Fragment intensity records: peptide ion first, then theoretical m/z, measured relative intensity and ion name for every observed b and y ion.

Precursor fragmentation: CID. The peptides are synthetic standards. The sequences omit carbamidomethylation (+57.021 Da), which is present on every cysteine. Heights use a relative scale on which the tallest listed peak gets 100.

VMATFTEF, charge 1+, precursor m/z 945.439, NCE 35
780.360 ; intensité 100 [b7]
715.330 ; intensité 23 [y6]
651.317 ; intensité 20 [b6]
644.293 ; intensité 25 [y5]
550.269 ; intensité 57 [b5]
543.245 ; intensité 18 [y4]
403.201 ; intensité 11 [b4]
396.177 ; intensité 5 [y3]
302.153 ; intensité 7 [b3]

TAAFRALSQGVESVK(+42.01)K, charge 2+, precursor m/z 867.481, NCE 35
1587.849 ; intensité 31 [b15]
1561.870 ; intensité 1 [y14]
1490.833 ; intensité 2 [y13]
1417.743 ; intensité 100 [b14]
1343.764 ; intensité 2 [y12]
1318.675 ; intensité 24 [b13]
1231.643 ; intensité 86 [b12]
1187.663 ; intensité 17 [y11]
1116.626 ; intensité 9 [y10]
1102.600 ; intensité 55 [b11]
1003.542 ; intensité 52 [y9]
946.510 ; intensité 36 [b9]
916.510 ; intensité 8 [y8]
818.452 ; intensité 19 [b8]
816.957 ; intensité 5 [y15 2+]
794.428 ; intensité 10 [b15 2+]
788.451 ; intensité 28 [y7]
781.438 ; intensité 19 [y14 2+]
745.920 ; intensité 12 [y13 2+]
731.430 ; intensité 55 [y6]
709.375 ; intensité 2 [b14 2+]
672.386 ; intensité 3 [y12 2+]
659.841 ; intensité 5 [b13 2+]
632.361 ; intensité 24 [y5]
618.336 ; intensité 7 [b6]
616.325 ; intensité 3 [b12 2+]
594.335 ; intensité 1 [y11 2+]
558.817 ; intensité 2 [y10 2+]
551.804 ; intensité 4 [b11 2+]
547.299 ; intensité 11 [b5]
503.319 ; intensité 34 [y4]
502.275 ; intensité 5 [y9 2+]
473.759 ; intensité 3 [b9 2+]
416.287 ; intensité 10 [y3]
391.198 ; intensité 1 [b4]
317.218 ; intensité 42 [y2]

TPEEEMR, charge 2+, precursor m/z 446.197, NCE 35
790.340 ; intensité 7 [y6]
717.276 ; intensité 1 [b6]
693.287 ; intensité 38 [y5]
586.235 ; intensité 4 [b5]
564.245 ; intensité 20 [y4]
457.193 ; intensité 2 [b4]
435.202 ; intensité 14 [y3]
395.674 ; intensité 100 [y6 2+]
347.147 ; intensité 6 [y5 2+]
328.150 ; intensité 12 [b3]
306.159 ; intensité 14 [y2]
199.108 ; intensité 11 [b2]
175.119 ; intensité 6 [y1]

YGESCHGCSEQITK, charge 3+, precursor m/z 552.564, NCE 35
922.430 ; intensité 3 [y8]
865.408 ; intensité 1 [y7]
755.290 ; intensité 2 [b13 2+]
746.811 ; intensité 100 [y13 2+]
734.256 ; intensité 1 [b6]
718.301 ; intensité 50 [y12 2+]
705.378 ; intensité 5 [y6]
653.779 ; intensité 24 [y11 2+]
648.224 ; intensité 2 [b11 2+]
618.346 ; intensité 2 [y5]
610.263 ; intensité 8 [y10 2+]
530.248 ; intensité 5 [y9 2+]
489.303 ; intensité 2 [y4]
476.158 ; intensité 1 [b8 2+]
437.167 ; intensité 1 [b4]
367.632 ; intensité 1 [b6 2+]
350.135 ; intensité 3 [b3]
248.160 ; intensité 2 [y2]
221.092 ; intensité 9 [b2]

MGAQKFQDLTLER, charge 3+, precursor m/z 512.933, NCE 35
906.414 ; intensité 2 [b8]
791.387 ; intensité 2 [b7]
746.404 ; intensité 8 [y6]
703.375 ; intensité 100 [y12 2+]
681.840 ; intensité 3 [b12 2+]
674.865 ; intensité 23 [y11 2+]
663.328 ; intensité 4 [b6]
639.346 ; intensité 9 [y10 2+]
631.377 ; intensité 13 [y5]
617.318 ; intensité 3 [b11 2+]
575.317 ; intensité 11 [y9 2+]
560.776 ; intensité 6 [b10 2+]
518.293 ; intensité 10 [y4]
453.711 ; intensité 14 [b8 2+]
417.246 ; intensité 7 [y3]
396.197 ; intensité 5 [b7 2+]
388.165 ; intensité 4 [b4]
373.706 ; intensité 2 [y6 2+]
304.162 ; intensité 3 [y2]
260.106 ; intensité 7 [b3]
258.634 ; intensité 2 [b5 2+]
189.069 ; intensité 3 [b2]
175.119 ; intensité 3 [y1]

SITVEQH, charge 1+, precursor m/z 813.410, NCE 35
726.378 ; intensité 2 [y6]
658.341 ; intensité 39 [b6]
613.294 ; intensité 100 [y5]
530.282 ; intensité 30 [b5]
512.246 ; intensité 90 [y4]
413.178 ; intensité 64 [y3]
401.239 ; intensité 24 [b4]
302.171 ; intensité 10 [b3]
284.135 ; intensité 75 [y2]

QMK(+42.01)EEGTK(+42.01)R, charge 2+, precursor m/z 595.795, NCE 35
1062.525 ; intensité 3 [y8]
1016.472 ; intensité 4 [b8]
931.484 ; intensité 26 [y7]
846.366 ; intensité 2 [b7]
761.379 ; intensité 88 [y6]
745.319 ; intensité 2 [b6]
688.297 ; intensité 6 [b5]
632.336 ; intensité 79 [y5]
559.254 ; intensité 8 [b4]
531.766 ; intensité 18 [y8 2+]
508.740 ; intensité 1 [b8 2+]
503.294 ; intensité 100 [y4]
466.246 ; intensité 44 [y7 2+]
446.272 ; intensité 13 [y3]
430.212 ; intensité 13 [b3]
381.193 ; intensité 1 [y6 2+]
345.224 ; intensité 22 [y2]
316.672 ; intensité 1 [y5 2+]
260.106 ; intensité 7 [b2]
175.119 ; intensité 6 [y1]

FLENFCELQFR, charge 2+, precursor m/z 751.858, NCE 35
1328.598 ; intensité 7 [b10]
1242.557 ; intensité 39 [y9]
1181.530 ; intensité 17 [b9]
1113.515 ; intensité 51 [y8]
1053.471 ; intensité 14 [b8]
999.472 ; intensité 38 [y7]
940.387 ; intensité 9 [b7]
852.403 ; intensité 100 [y6]
811.344 ; intensité 7 [b6]
692.373 ; intensité 35 [y5]
678.324 ; intensité 10 [y10 2+]
651.314 ; intensité 24 [b5]
621.782 ; intensité 16 [y9 2+]
563.330 ; intensité 38 [y4]
557.261 ; intensité 2 [y8 2+]
504.245 ; intensité 9 [b4]
500.239 ; intensité 4 [y7 2+]
450.246 ; intensité 58 [y3]
390.202 ; intensité 9 [b3]
322.187 ; intensité 37 [y2]
261.160 ; intensité 14 [b2]